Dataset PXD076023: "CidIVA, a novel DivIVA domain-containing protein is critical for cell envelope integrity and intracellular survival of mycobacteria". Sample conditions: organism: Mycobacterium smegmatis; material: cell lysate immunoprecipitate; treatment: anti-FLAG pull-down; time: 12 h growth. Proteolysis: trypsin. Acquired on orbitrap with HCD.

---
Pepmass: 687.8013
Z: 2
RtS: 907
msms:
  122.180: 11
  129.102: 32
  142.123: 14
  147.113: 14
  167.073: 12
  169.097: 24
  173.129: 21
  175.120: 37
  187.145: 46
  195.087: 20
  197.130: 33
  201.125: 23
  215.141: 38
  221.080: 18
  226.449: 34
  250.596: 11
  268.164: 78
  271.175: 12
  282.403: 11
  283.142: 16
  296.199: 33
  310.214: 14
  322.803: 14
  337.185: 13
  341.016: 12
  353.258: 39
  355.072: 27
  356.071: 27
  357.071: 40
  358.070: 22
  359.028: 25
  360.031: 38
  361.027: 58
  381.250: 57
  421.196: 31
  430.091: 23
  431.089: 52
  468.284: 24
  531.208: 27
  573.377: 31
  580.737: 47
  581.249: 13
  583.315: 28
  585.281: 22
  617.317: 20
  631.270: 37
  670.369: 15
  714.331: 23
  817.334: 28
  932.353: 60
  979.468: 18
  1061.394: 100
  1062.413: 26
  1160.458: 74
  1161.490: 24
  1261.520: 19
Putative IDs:
- ITVEDCEGTHDR, probability 0.99
Modified residues: none
Molecular formula: C54H87N17O23S
Error: -0.1 ppm
Explained intensity: 37%
Bond coverage: 8 of 11
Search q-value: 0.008
Matched peaks:
- y1, 175.120
- y5, 585.281
- y6, 714.331
- y7, 817.334
- y8, 932.353
- y9, 1061.394
- y9²⁺, 531.208
- y10, 1160.458
- y10²⁺, 580.737
- y11, 1261.520
- y11²⁺, 631.270
- b2, 215.141
- b2-H2O, 197.130
- b3-H2O, 296.199
- a2, 187.145